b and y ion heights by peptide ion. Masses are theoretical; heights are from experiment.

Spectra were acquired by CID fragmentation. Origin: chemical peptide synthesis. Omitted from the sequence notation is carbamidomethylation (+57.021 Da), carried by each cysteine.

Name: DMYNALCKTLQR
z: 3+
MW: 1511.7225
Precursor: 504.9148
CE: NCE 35
# mz	RelativeIntensity	Ion
152.092	0.01	y2++
175.119	0.12	y1+
247.075	0.12	b2+
259.158	0.01	y4++
303.178	0.08	y2+
323.206	0.04	y5++
403.221	0.08	y6++
410.138	0.04	b3+
416.262	0.10	y3+
459.763	0.19	y7++
495.282	0.56	y8++
498.717	0.12	b8++
517.309	0.05	y4+
524.181	0.04	b4+
549.241	0.13	b9++
552.303	0.36	y9++
595.218	0.05	b5+
633.835	1.00	y10++
645.404	0.01	y5+
669.813	0.06	b11++
699.355	0.03	y11++
708.302	0.03	b6+
805.435	0.01	y6+
868.333	0.01	b7+
918.519	0.01	y7+
996.428	0.01	b8+
1097.475	0.01	b9+
//

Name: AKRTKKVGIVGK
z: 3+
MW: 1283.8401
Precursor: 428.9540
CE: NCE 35
# mz	RelativeIntensity	Ion
147.113	0.01	y1+
204.134	0.02	y2+
286.692	0.01	y6++
293.195	0.02	b5++
303.203	0.01	y3+
350.739	1.00	y7++
357.243	0.15	b6++
406.777	0.07	b7++
414.787	0.02	y8++
416.287	0.03	y4+
457.288	0.01	b4+
465.311	0.01	y9++
473.308	0.09	y5+
491.830	0.05	b9++
541.364	0.11	b10++
543.361	0.01	y10++
569.875	0.18	b11++
572.377	0.10	y6+
585.383	0.08	b5+
700.472	0.02	y7+
713.478	0.01	b6+
812.547	0.01	b7+
//

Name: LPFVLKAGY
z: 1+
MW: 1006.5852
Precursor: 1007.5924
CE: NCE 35
# mz	RelativeIntensity	Ion
310.140	0.01	y3+
358.213	0.05	b3+
438.235	0.16	y4+
457.281	0.35	b4+
551.319	0.13	y5+
570.365	0.43	b5+
650.387	0.13	y6+
698.460	0.63	b6+
769.497	1.00	b7+
797.456	0.08	y7+
826.519	0.72	b8+
894.508	0.04	y8+
//

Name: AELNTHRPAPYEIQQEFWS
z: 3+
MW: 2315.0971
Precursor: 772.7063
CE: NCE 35
# mz	RelativeIntensity	Ion
292.129	0.37	y2+
314.171	0.01	b3+
411.714	0.02	b7++
428.214	0.01	b4+
439.198	0.09	y3+
460.241	0.01	b8++
495.759	0.18	b9++
529.262	0.01	b5+
544.286	0.01	b10++
568.240	0.08	y4+
625.817	0.10	b11++
666.321	0.17	b6+
690.339	0.38	b12++
696.299	0.19	y5+
746.881	0.93	b13++
810.910	1.00	b14++
822.422	0.04	b7+
824.357	0.19	y6+
825.899	0.09	y13++
874.939	0.68	b15++
919.474	0.01	b8+
937.441	0.07	y7+
944.952	0.02	y15++
990.512	0.01	b9+
1058.516	0.08	y17++
1066.484	0.03	y8+
1123.037	0.01	y18++
1250.628	0.01	b11+
1326.600	0.04	y10+
1379.670	0.01	b12+
1492.754	0.01	b13+
//

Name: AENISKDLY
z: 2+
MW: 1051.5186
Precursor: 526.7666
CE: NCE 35
# mz	RelativeIntensity	Ion
182.081	0.36	y1+
201.087	0.11	b2+
295.165	0.05	y2+
313.163	0.01	y5++
315.130	0.12	b3+
379.688	0.01	b7++
410.192	0.02	y3+
426.727	0.08	y7++
428.214	0.24	b4+
436.230	0.13	b8++
491.248	0.01	y8++
515.246	0.06	b5+
538.287	0.08	y4+
625.319	0.56	y5+
643.341	0.04	b6+
738.403	0.10	y6+
758.368	0.14	b7+
852.446	0.28	y7+
871.452	1.00	b8+
981.489	0.01	y8+
//

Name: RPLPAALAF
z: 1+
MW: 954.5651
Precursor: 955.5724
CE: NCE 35
# mz	RelativeIntensity	Ion
350.207	0.07	y3+
367.245	0.07	b3+
421.245	0.11	y4+
464.298	0.04	b4+
492.282	0.03	y5+
535.335	0.21	b5+
589.334	0.46	y6+
606.372	0.20	b6+
702.419	0.24	y7+
719.456	0.21	b7+
790.493	1.00	b8+
799.471	0.15	y8+
//

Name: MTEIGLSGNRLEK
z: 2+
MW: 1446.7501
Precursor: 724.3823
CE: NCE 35
# mz	RelativeIntensity	Ion
233.095	0.03	b2+
276.155	0.02	y2+
362.138	0.15	b3+
389.239	0.03	y3+
402.222	0.02	y7++
458.764	0.02	y8++
475.222	0.04	b4+
487.275	0.08	y9++
530.266	0.02	b10++
532.244	0.06	b5+
543.817	0.34	y10++
545.341	0.05	y4+
586.808	0.01	b11++
608.338	0.21	y11++
645.328	0.03	b6+
651.330	0.04	b12++
658.862	0.15	y12++
659.383	0.17	y5+
716.405	0.37	y6+
732.360	0.01	b7+
789.381	0.01	b8+
803.437	0.70	y7+
903.424	0.01	b9+
916.521	0.23	y8+
973.543	1.00	y9+
1059.525	0.07	b10+
1086.627	0.20	y10+
1172.609	0.11	b11+
1215.669	0.07	y11+
1301.652	0.21	b12+
1316.717	0.02	y12+
//

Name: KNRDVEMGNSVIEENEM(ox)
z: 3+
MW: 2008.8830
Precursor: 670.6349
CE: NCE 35
# mz	RelativeIntensity	Ion
243.145	0.01	b2+
295.096	0.05	y2+
307.174	0.01	b5++
371.696	0.06	b6++
399.246	0.01	b3+
409.139	0.06	y3+
437.216	0.08	b7++
514.273	0.03	b4+
522.748	0.07	b9++
538.181	0.15	y4+
566.264	0.06	b10++
613.342	0.03	b5+
615.798	0.40	b11++
672.340	0.01	b12++
736.862	0.24	b13++
742.384	0.02	b6+
780.308	0.11	y6+
801.383	0.31	b14++
858.404	0.34	b15++
873.425	0.02	b7+
879.376	0.04	y7+
884.380	0.01	y15++
922.926	1.00	b16++
930.446	0.01	b8+
941.401	0.02	y16++
966.408	0.02	y8+
1044.489	0.01	b9+
1080.451	0.01	y9+
1131.521	0.01	b10+
1137.473	0.02	y10+
1230.590	0.01	b11+
1268.513	0.01	y11+
1343.674	0.01	b12+
1397.556	0.01	y12+
//

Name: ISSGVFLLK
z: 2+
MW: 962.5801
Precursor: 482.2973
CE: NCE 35
# mz	RelativeIntensity	Ion
147.113	0.02	y1+
201.123	0.22	b2+
260.197	0.06	y2+
288.155	0.01	b3+
310.213	0.01	y5++
338.723	0.01	y6++
345.177	0.01	b4+
373.281	1.00	y3+
382.239	0.06	y7++
425.755	0.05	y8++
444.245	0.05	b5+
520.349	0.12	y4+
591.314	0.02	b6+
619.418	0.03	y5+
676.439	0.08	y6+
704.398	0.03	b7+
763.471	0.71	y7+
817.482	0.04	b8+
850.503	0.21	y8+
//

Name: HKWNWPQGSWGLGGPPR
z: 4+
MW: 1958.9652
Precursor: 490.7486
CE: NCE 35
# mz	RelativeIntensity	Ion
175.119	0.01	y1+
185.116	0.08	y3++
213.627	0.04	y4++
242.137	0.16	y5++
251.459	0.01	b5+++
266.161	0.01	b2+
272.172	0.05	y2+
298.679	0.05	y6++
326.496	0.01	b7+++
327.190	0.03	y7++
345.503	0.01	b8+++
369.224	0.18	y3+
374.514	0.01	b9+++
376.685	0.01	b5++
420.230	0.01	y8++
425.211	0.01	b6++
426.246	0.17	y4+
436.540	0.02	b10+++
455.548	0.06	b11+++
483.267	0.50	y5+
512.249	0.32	b13+++
517.751	0.02	b8++
531.257	0.25	b14+++
556.286	0.01	y11++
561.267	0.03	b9++
563.608	0.01	b15+++
566.283	0.01	b4+
596.352	0.06	y6+
604.812	0.02	y12++
608.309	0.01	y16+++
653.373	0.02	y7+
654.307	0.08	b10++
682.818	1.00	b11++
697.852	0.01	y13++
739.360	0.36	b12++
752.363	0.01	b5+
767.871	0.06	b13++
796.381	0.01	b14++
839.452	0.01	y8+
844.908	0.01	b15++
847.913	0.01	y15++
849.415	0.01	b6+
926.484	0.01	y9+
977.474	0.01	b7+
983.506	0.01	y10+
//

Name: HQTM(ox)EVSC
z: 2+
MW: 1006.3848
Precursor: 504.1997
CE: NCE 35
# mz	RelativeIntensity	Ion
179.048	0.15	y1+
266.081	0.61	y2+
266.125	0.61	b2+
322.129	0.01	b5++
365.149	0.04	y3+
367.172	0.01	b3+
371.663	0.02	b6++
415.179	0.04	b7++
494.192	0.09	y4+
514.208	0.03	b4+
641.227	0.01	y5+
643.250	0.06	b5+
742.275	1.00	y6+
742.319	1.00	b6+
829.351	0.34	b7+
870.333	0.01	y7+
//